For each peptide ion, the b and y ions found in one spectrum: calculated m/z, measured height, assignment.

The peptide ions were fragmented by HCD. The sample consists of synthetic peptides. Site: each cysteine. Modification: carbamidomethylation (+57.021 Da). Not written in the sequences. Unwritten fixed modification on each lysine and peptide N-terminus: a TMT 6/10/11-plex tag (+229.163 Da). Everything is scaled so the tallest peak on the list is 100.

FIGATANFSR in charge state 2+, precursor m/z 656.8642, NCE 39
175.119	60% y1
262.151	9% y2
377.239	100% b1
409.219	8% y3
490.323	34% b2
523.262	4% y4
547.344	23% b3
594.299	9% y5
618.381	39% b4
695.347	9% y6
719.429	40% b5
766.384	9% y7
790.466	32% b6
823.406	63% y8
904.509	44% b7
936.490	59% y9
1051.577	7% b8
1138.609	15% b9

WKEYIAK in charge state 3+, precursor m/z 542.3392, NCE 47
376.276	75% y1
387.257	19% b2++
416.250	44% b1
447.313	100% y2
451.779	83% b3++
533.310	40% b4++
560.397	35% y3
589.852	9% b5++
605.384	10% y6++
625.371	2% b6++
723.460	26% y4
773.507	3% b2
852.503	16% y5
902.550	10% b3
1065.613	5% b4
1178.697	2% b5

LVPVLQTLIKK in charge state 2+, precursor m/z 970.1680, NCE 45
343.254	100% b1
376.276	12% y1
442.323	40% b2
539.375	2% b3
638.444	7% b4
733.534	15% y2
751.528	3% b5
846.618	7% y3
879.586	3% b6
959.702	5% y4
980.634	2% b7
1060.749	5% y5
1093.718	1% b8
1188.808	3% y6
1301.892	2% y7
1498.013	3% y9

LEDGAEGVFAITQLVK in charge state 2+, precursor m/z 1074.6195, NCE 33
343.254	29% b1
376.276	91% y1
472.297	28% b2
475.344	41% y2
587.324	100% b3
588.428	29% y3
644.345	12% b4
715.382	23% b5
716.487	16% y4
817.534	41% y5
844.425	36% b6
901.446	34% b7
930.619	14% y6
1000.515	46% b8
1001.656	9% y7
1147.583	24% b9
1148.724	15% y8
1218.620	31% b10
1247.792	3% y9
1304.814	14% y10
1331.704	18% b11
1432.752	6% b12
1504.894	1% y12
1560.811	6% b13
1561.915	17% y13
1673.895	4% b14
1676.942	3% y14
1772.963	5% b15
1805.985	2% y15

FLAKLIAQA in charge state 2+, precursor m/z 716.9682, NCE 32
218.114	4% y2
289.151	3% y3
377.239	17% b1
459.812	14% b4++
490.323	10% b2
516.354	44% b5++
561.360	6% b3
572.897	100% b6++
608.415	81% b7++
672.444	76% b8++
872.577	7% y6
918.618	4% b4
943.614	10% y7
1031.702	4% b5
1056.698	9% y8
1144.786	4% b6
1215.823	5% b7

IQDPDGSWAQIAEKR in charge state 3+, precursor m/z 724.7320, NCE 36
175.119	18% y1
266.692	20% y2++
343.254	29% b1
366.732	3% y4++
423.274	3% y5++
471.313	16% b2
487.303	5% y6++
522.822	6% y7++
532.377	12% y2
586.340	100% b3
615.861	6% y8++
659.377	4% y9++
661.419	3% y3
683.393	1% b4
687.888	57% y10++
732.457	12% y4
745.402	3% y11++
793.928	89% y12++
798.419	19% b5
845.541	8% y5
851.442	6% y13++
855.441	4% b6
915.471	7% y14++
942.473	15% b7
973.599	6% y6
999.538	6% b14++
1044.636	7% y7
1128.552	2% b8
1199.589	2% b9
1230.716	1% y8
1327.648	1% b10
1374.769	1% y10
1586.849	1% y12

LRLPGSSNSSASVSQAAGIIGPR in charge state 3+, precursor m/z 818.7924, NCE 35
175.119	7% y1
250.181	6% b2++
272.172	4% y2
329.193	14% y3
343.254	9% b1
427.276	1% b6++
442.277	12% y4
470.793	2% b7++
499.355	5% b2
527.814	17% b8++
555.361	3% y5
571.330	22% b9++
612.383	23% y6
614.846	44% b10++
650.365	47% b11++
683.420	38% y7
693.881	67% b12++
743.415	21% b13++
754.457	47% y8
786.931	25% b14++
850.960	17% b15++
882.516	28% y9
886.479	13% b16++
921.997	6% b17++
940.578	3% b7
950.508	14% b18++
969.548	100% y10
1007.050	4% b19++
1054.621	7% b8
1056.561	3% y22++
1063.592	3% b20++
1068.616	28% y11
1140.629	5% b22++
1141.653	6% b9
1155.648	39% y12
1226.685	16% y13
1228.685	7% b10
1299.722	7% b11
1313.717	10% y14
1386.754	9% b12
1400.749	5% y15
1485.822	3% b13

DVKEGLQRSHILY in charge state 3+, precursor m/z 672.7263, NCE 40
182.081	22% y1
295.165	12% y2
345.197	100% b1
401.265	13% b3++
444.266	17% b2
465.787	23% b4++
494.297	25% b5++
515.296	3% y8++
545.308	5% y4
550.839	29% b6++
614.869	25% b7++
692.919	8% b8++
736.435	7% b9++
786.957	3% y11++
788.441	5% y6
804.965	22% b10++
836.491	9% y12++
861.507	3% b11++
916.500	5% y7
1086.605	10% y9
1215.648	4% y10

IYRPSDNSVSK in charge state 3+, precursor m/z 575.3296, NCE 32
331.713	17% b3++
343.254	9% b1
376.276	16% y1
380.239	2% b4++
423.755	2% b5++
463.308	63% y2
481.269	100% b6++
506.318	5% b2
531.785	6% y8++
538.290	11% b7++
562.376	19% y3
581.806	10% b8++
631.341	8% b9++
649.408	14% y4
662.419	3% b3
674.857	4% b10++
691.367	12% y10++
763.451	49% y5
878.478	3% y6
961.530	5% b6
1062.563	10% y8
1261.674	2% b9
1348.706	2% b10

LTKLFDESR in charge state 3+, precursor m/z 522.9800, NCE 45
175.119	62% y1
262.151	100% y2
343.254	25% b1
391.194	71% y3
401.284	37% b3++
444.302	13% b2
457.826	22% b4++
506.221	9% y4
531.360	8% b5++
562.319	4% y7++
588.873	44% b6++
612.843	6% y8++
653.289	12% y5
653.395	4% b7++
696.911	5% b8++
766.373	13% y6
1224.679	2% y8

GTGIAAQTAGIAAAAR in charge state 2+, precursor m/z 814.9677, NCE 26
175.119	67% y1
388.230	33% y4
558.345	100% b4
629.373	100% y7
700.410	67% y8
801.458	33% y9
828.478	67% b7
929.516	67% y10
1000.553	100% y11
1071.591	67% y12

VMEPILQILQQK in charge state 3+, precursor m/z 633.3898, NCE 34
316.700	3% y3++
329.239	4% b1
376.276	53% y1
460.279	6% b2
504.334	59% y2
589.322	44% b3
632.393	66% y3
686.374	13% b4
745.477	48% y4
799.459	100% b5
858.561	14% y5
912.543	33% b6
986.620	5% y6
1040.601	50% b7
1153.685	8% b8
1266.769	4% b9

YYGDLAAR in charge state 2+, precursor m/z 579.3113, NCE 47
175.119	80% y1
246.156	11% y2
317.193	7% y3
393.234	33% b1
430.277	59% y4
556.297	12% b2
602.326	5% y6
613.318	12% b3
728.345	100% b4
765.389	6% y7
841.429	11% b5
912.466	2% b6